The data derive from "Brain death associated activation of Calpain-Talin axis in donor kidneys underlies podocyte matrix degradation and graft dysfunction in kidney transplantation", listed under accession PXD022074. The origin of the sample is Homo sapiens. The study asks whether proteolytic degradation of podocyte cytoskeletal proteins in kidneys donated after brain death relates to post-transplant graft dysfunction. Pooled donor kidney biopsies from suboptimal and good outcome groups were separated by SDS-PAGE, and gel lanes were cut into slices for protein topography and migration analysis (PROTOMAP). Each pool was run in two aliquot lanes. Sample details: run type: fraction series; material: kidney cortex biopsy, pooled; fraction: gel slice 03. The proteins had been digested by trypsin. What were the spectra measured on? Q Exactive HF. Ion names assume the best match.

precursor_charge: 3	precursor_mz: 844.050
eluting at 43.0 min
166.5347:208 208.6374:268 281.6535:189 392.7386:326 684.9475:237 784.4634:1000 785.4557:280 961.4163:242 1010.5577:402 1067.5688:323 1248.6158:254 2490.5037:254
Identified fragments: 784.4634: y7; 392.7386: y7²⁺; 1010.5577: y9; 1067.5688: y10
Top candidate: M[Oxidation]DGLEEAHGM[Oxidation]SAAMGPEPVVQSVR
Confidence: doubtful
Next best: MDGLEEAHGM[Oxidation]SAAM[Oxidation]GPEPVVQSVR [doubtful]; M[Oxidation]DGLEEAHGMSAAM[Oxidation]GPEPVVQSVR [doubtful]
These differ only in where the modification sits.